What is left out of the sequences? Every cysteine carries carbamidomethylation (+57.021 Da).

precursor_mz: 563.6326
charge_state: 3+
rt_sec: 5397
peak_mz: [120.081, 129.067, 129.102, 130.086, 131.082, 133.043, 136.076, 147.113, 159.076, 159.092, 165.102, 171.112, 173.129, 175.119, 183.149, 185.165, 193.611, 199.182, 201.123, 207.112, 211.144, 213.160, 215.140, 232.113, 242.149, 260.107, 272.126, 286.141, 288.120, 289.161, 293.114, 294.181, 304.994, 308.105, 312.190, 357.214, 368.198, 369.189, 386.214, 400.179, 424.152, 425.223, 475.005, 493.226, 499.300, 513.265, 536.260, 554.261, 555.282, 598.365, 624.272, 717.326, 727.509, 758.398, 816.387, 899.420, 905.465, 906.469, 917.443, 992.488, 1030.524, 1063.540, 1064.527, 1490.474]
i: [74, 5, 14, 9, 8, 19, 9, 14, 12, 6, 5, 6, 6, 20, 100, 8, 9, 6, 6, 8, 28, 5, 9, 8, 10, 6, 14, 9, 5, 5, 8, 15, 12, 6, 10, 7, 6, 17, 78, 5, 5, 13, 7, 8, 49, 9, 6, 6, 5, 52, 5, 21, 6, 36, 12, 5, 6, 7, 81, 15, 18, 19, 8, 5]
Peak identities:
  175.119 y1
  289.161 y2
  386.214 y3
  193.611 y3 2+
  499.300 y4
  598.365 y5
  758.398 y6
  905.465 y7
  992.488 y8
  1063.540 y9
  129.067 b2
  242.149 b3
  513.265 b6
  369.189 y3-NH3
  272.126 GDV internal
  286.141 IGD internal
  120.081 Imm-F
  133.043 Imm-C(cam)
  906.469 y7 isotope
Peptide candidates:
#1 GAIGDVIASFCVLPNR (99%)
Mass error: +2.6 ppm
Matched intensity: 45%
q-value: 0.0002
Neutral mass: 1687.876 Da

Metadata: Digestion protease: trypsin. MS2 spectra: HCD, acquired on Q Exactive HF-X.